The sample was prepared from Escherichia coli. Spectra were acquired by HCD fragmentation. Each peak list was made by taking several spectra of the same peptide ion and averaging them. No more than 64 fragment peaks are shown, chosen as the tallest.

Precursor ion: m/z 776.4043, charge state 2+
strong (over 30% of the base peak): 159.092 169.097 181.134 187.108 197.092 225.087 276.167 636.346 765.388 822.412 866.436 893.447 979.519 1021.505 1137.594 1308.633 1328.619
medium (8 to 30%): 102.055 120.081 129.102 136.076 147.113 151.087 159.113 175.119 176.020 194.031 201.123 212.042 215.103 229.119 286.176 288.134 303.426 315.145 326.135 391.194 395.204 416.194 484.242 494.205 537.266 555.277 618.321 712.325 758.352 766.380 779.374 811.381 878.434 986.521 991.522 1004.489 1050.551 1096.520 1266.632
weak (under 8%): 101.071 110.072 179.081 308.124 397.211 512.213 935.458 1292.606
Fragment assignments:
866.436 → y8
169.097 → b2-H2O
187.108 → b2
765.388 → y7
1137.594 → y11
979.519 → y9
636.346 → y6
136.076 → imm. Y
1266.632 → y12
175.119 → y1
159.113 → a2
1050.551 → y10
286.176 → b3
395.204 → y3
555.277 → b6-H2O
766.380 → y7 M+1
102.055 → imm. E
484.242 → b5-H2O
397.211 → b4-H2O
Putative peptide: SVVESALTEGAIGYR 0.99
Modifications: none
Calculated mass: 1550.7940 Da